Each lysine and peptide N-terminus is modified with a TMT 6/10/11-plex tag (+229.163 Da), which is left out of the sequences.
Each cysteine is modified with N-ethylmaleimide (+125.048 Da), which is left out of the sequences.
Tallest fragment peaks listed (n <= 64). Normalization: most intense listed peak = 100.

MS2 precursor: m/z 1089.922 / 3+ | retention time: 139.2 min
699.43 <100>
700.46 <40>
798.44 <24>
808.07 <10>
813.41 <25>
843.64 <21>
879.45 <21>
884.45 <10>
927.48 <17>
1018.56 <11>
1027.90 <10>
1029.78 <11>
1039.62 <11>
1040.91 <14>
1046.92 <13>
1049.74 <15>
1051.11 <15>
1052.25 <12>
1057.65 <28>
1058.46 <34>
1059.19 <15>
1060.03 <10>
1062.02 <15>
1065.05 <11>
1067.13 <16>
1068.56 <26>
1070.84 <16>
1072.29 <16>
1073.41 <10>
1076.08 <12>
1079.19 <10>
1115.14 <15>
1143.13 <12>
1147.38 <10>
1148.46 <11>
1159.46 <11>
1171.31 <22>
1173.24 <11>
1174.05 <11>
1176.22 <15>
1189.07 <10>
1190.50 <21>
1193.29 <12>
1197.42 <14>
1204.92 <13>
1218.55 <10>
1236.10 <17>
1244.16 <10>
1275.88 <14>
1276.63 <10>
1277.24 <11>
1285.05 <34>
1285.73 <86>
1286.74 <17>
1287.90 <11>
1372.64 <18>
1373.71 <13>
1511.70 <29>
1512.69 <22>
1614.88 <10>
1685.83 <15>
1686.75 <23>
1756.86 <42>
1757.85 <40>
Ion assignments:
y(6)+	699.43
y(6)+ iso1	700.46
y(7)+	798.44
b(14)++	843.64
b(15)++	879.45
y(8)+	927.48
b(20)++	1171.31
b(21)++	1236.10
b(22)++	1285.05
b(11)+	1372.64
b(11)+ iso1	1373.71
y(13)+	1511.70
y(13)+ iso1	1512.69
b(13)+	1614.88
b(14)+	1685.83
b(15)+	1756.86
b(15)+ iso1	1757.85
Candidates:
1) GILEINETSSVLEAAPDQMIEVPNSIIR (0.90)
Formula: C139[13C]4H240N35[15N]O48S
Theoretical neutral mass: 3266.7271 Da
Intensity explained: 40%
Protein match: Interferon-activable protein 204 (Ifi204, P0DOV2)
Location: 293-320
Precursor neutral mass: 3266.744 Da
Residues the ladder does not order: G1-V11, L12-E13, P16-I20, P23-R28

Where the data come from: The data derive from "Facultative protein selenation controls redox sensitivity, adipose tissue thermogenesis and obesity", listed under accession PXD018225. Derived from Mus musculus. The sample was digested using trypsin. These are CID spectra acquired on LTQ Orbitrap Velos. Fragment masses are of low resolution, good to about 0.5 m/z.